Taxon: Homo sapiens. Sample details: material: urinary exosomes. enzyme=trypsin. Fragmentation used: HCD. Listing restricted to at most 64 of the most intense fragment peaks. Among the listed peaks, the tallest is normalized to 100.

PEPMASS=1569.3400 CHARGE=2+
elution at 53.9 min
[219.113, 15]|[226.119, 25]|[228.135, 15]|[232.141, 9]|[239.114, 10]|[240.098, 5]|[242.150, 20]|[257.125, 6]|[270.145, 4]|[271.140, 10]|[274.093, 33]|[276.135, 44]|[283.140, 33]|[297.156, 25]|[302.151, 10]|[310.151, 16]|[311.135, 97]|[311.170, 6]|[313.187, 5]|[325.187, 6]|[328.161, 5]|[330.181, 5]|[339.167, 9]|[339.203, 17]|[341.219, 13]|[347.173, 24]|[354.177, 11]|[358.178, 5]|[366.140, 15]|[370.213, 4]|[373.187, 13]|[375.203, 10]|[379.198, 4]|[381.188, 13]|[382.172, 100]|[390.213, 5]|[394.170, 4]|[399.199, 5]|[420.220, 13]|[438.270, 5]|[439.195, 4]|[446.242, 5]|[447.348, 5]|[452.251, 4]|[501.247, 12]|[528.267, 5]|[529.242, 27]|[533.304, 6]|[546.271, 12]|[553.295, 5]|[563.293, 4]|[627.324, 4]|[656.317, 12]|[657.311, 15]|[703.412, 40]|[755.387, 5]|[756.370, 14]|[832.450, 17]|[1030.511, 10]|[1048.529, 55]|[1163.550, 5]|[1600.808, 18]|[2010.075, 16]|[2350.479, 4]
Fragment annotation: 232.14 y2 +GR; 420.22 y4 +ST; 533.30 y5 +L; 703.41 y7 +GL; 832.45 y8 +E; 1048.53 y10 +SE; 1163.55 y11 +D; 1600.81 y15; 2010.08 y19; 257.13 b3 +QAG; 328.16 b4 +A; 399.20 b5 +A; 546.27 b6 +F; 1030.51 y10-H2O; 239.11 b3-H2O; 240.10 b3-NH3; 310.15 b4-H2O; 311.14 b4-NH3; 381.19 b5-H2O; 382.17 b5-NH3; 529.24 b6-NH3; 656.32 b7-H2O; 755.39 b8-H2O; 756.37 b8-NH3; 219.11 internal AF; 226.12 internal PQ; 228.14 internal QV; 242.15 internal LQ; 271.14 internal AGAA; 276.14 internal FQ; 297.16 internal PQA; 313.19 internal QAL; 339.20 internal QLP; 341.22 internal QVL; 347.17 internal AFQ; 375.20 internal FQV; 438.27 internal PIQV; 446.24 internal AFQV; 553.30 internal PIQVD
Assignment: QAGAAFQVLQLPQALPIQVDSEEGLLSTGR at M+1
Probability correct: 0.85
Not ruled out: anything else, probability 0.15
Elemental formula: C138H226N38O45
Bond coverage: 13 of 29
Protein: Protocadherin-12 (PCDH12, Q9NPG4)
Position in protein: 61-90
Precursor neutral mass: 3136.665 Da (M+1 peak)
Residues the ladder does not order: Q1-G3, Q7-L11, P12-L15, P16-V19, S21-E22, G24-L25, S27-T28, G29-R30